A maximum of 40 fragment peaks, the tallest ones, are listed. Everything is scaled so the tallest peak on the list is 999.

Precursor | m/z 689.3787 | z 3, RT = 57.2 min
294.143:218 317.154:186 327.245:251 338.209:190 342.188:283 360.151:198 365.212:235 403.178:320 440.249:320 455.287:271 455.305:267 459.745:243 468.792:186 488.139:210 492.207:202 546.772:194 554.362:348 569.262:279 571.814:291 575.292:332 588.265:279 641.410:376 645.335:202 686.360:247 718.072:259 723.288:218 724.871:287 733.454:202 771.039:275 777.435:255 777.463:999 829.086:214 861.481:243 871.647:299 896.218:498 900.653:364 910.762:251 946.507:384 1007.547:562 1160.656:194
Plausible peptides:
#1 VLLESEQFLTELTRLFQ (fairly high, 90%)
Bond coverage: 5 of 16 | Protein match: Signal recognition particle 14 kDa protein (Srp14, P16254) | Location: 2-18 | Neutral mass: 2065.114 Da
Peaks accounted for: 294.143 = y2; 777.463 = y6; 1007.547 = y8; 455.287 = b4; 946.507 = b8; 492.207 = int. SEQF

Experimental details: Sample: Mus musculus. Conditions of this sample: material: cerebellum; extract: endogenous peptide extract. Digestion protocol: none (no protease). Tandem mass spectra were obtained on timsTOF HT.